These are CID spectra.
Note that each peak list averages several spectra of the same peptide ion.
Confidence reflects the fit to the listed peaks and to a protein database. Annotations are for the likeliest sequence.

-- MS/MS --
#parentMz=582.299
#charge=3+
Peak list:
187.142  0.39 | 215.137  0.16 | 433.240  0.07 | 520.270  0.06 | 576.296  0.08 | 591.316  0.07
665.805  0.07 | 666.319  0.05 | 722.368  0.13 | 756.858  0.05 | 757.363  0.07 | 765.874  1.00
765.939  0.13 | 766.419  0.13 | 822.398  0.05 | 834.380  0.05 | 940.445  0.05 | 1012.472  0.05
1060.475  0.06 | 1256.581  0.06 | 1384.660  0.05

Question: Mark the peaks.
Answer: {"a2": 187.14, "b2": 215.14, "y4": 433.24, "y5": 520.27, "parent-H2O^3": 576.30, "y6": 591.32, "y13^2": 665.81, "y14^2": 722.37, "y15-H2O^2": 756.86, "y15-NH3^2": 757.36, "y15^2": 765.87, "y16^2": 822.40, "y9": 834.38, "y11": 1060.48}

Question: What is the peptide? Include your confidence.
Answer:
1) TISINRPEGGEASASQK: 99%

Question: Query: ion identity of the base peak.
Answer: Peak at m/z 765.874, assigned y15^2: the last 15 residues (SINRPEGGEASASQK), charge 2+.

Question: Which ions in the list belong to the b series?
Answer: b2.